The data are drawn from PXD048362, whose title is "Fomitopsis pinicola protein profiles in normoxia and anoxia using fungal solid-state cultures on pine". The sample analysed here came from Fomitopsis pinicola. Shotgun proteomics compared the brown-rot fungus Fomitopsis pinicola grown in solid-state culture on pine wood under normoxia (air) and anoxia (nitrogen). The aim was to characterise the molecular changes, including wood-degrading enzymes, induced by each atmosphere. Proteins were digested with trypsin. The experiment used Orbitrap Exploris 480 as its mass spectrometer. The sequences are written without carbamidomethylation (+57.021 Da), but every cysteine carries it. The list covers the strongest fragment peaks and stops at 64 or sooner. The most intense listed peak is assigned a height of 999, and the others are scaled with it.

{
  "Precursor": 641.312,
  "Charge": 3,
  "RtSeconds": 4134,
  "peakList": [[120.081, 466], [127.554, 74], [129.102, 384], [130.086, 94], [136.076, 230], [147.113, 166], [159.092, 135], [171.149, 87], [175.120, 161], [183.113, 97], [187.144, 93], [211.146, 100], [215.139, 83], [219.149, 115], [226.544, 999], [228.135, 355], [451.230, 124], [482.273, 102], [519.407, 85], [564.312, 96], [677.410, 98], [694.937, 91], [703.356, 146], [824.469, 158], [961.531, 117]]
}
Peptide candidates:
1. LNMGTDGSGQHFLIFER: confident, 99%
Modifications: none
Calculated monoisotopic mass: 1920.9152 Da
Bonds covered: 8 of 16
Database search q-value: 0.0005
Protein: Dimethylaniline monooxygenase (FOMPIDRAFT_53356, S8EFZ2)
Measured neutral mass: 1920.914 Da
What each peak is: [(120.08, "Imm-F"), (175.12, "y1"), (228.14, "b2"), (451.23, "y3"), (564.31, "y4"), (677.41, "y5"), (703.36, "y12^2+"), (824.47, "y6"), (961.53, "y7")]